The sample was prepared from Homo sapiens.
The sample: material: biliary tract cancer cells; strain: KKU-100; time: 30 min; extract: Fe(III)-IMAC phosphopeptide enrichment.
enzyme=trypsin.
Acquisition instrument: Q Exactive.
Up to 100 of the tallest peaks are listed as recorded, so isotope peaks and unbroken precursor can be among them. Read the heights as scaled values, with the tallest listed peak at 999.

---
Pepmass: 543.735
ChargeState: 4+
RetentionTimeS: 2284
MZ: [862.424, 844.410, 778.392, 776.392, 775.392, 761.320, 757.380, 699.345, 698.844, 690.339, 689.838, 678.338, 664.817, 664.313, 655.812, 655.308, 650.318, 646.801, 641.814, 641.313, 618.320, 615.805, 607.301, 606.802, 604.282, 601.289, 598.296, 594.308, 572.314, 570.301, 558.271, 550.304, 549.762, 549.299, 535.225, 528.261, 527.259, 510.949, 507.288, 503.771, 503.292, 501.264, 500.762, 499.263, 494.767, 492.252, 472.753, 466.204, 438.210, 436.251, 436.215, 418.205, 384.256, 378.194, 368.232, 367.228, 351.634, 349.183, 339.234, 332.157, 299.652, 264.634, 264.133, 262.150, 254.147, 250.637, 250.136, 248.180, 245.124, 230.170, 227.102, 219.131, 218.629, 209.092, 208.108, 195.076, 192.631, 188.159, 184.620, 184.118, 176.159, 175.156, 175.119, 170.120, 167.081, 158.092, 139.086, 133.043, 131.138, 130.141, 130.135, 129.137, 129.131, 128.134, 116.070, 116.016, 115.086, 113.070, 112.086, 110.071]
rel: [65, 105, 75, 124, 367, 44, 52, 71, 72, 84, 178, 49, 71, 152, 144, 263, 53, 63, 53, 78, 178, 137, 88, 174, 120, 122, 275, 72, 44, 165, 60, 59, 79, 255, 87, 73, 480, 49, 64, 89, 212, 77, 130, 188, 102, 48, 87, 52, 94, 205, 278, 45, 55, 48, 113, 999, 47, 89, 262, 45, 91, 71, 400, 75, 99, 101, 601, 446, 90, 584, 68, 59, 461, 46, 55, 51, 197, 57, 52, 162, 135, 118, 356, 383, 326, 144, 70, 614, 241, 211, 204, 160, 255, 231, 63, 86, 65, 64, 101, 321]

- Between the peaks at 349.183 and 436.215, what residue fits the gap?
  It works out to 87.032, which fits serine (S) (residue mass 87.032).

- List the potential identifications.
  [+229.1629]-HC[+57.0215]APS[+79.9663]PDRS[+79.9663]PELSSSR 0.99

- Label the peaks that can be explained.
  175.119 y1 | 262.150 y2 | 349.183 y3 | 436.215 y4 | 549.299 y5 | 678.338 y6 | 775.392 y7 | 367.228 b1 | 184.118 b1 2+ | 527.259 b2 | 264.133 b2 2+ | 598.296 b3 | 299.652 b3 2+ | 158.092 y1-NH3 | 245.124 y2-NH3 | 332.157 y3-NH3 | 418.205 y4-H2O | 757.380 y7-H2O | 844.410 y8-H3PO4 | 500.762 y9-H3PO4 2+ | 558.271 y10-H3PO4 2+ | 606.802 y11-H3PO4 2+ | 339.234 a1 | 499.263 a2 | 570.301 a3 | 209.092 internal PE-H2O | 227.102 internal PE | 110.071 immonium H | 112.086 immonium R-NH3 | 133.043 immonium C(cam) | 230.170 tag ion | 128.134 reporter ion | 129.131 reporter ion | 129.137 reporter ion | 130.135 reporter ion | 130.141 reporter ion | 131.138 reporter ion | 184.620 b1 2+ M+1 | 264.634 b2 2+ M+1 | 368.232 b1 M+1 | 501.264 y9-H3PO4 2+ M+1 | 528.261 b2 M+1 | 550.304 y5 M+1 | 607.301 y11-H3PO4 2+ M+1 | 776.392 y7 M+1